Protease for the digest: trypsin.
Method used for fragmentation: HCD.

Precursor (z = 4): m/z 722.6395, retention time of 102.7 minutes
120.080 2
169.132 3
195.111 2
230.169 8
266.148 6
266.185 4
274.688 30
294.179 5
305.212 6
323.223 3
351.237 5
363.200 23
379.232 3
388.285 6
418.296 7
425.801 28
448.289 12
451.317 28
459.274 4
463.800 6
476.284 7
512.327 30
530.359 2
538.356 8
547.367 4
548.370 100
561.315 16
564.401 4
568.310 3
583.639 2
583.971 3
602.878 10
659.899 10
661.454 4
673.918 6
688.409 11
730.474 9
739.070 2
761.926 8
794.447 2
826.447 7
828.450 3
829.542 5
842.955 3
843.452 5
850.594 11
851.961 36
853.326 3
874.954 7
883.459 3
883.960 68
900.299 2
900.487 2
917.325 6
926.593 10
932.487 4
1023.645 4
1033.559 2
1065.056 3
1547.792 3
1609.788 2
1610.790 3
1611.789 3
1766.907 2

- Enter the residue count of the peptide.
  It contains 17 residues.

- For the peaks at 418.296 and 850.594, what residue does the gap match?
  The gap amounts to 432.298; the matching residue is lysine (K) with a TMTpro tag at residue mass 432.302.

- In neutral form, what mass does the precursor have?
  Computed: 2886.529 Da. Method: (m/z − 1.00728) × 4.

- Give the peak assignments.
  451.32 = y1 +K[+304.2071], 548.37 = y2 +P, 274.69 = y2^2, 661.45 = y3 +L, 828.45 = y4 +S[+79.9663], 561.32 = y7^2 +PPV, 418.30 = b1 +[+304.2071]-L, 850.59 = b2 +K[+304.2071], 425.80 = b2^2, 538.36 = b4^2 +PQ, 602.88 = b5^2 +E, 659.90 = b6^2 +N, 688.41 = b7^2 +G, 761.93 = b8^2 +M[+15.9949], 826.45 = b9^2 +E, 1766.91 = b10 +D, 883.96 = b10^2, 932.49 = b11^2 +P, 530.36 = y2-H2O, 730.47 = y4-H3PO4, 829.54 = y5-H3PO4, 926.59 = y6-H3PO4, 463.80 = y6-H3PO4^2, 1023.65 = y7-H3PO4, 512.33 = y7-H3PO4^2, 874.95 = b10-H2O^2, 1065.06 = b14-H3PO4^2, 195.11 = internal PP, 294.18 = internal PPV, 305.21 = intact tag

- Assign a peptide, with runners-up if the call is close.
  [+304.2071]-LK[+304.2071]PQENGM[+15.9949]EDPPVS[+79.9663]LPK[+304.2071]
Confidence: 99%

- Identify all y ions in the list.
  y1, y2, y3, y4 and y7.

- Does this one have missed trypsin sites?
  No missed sites.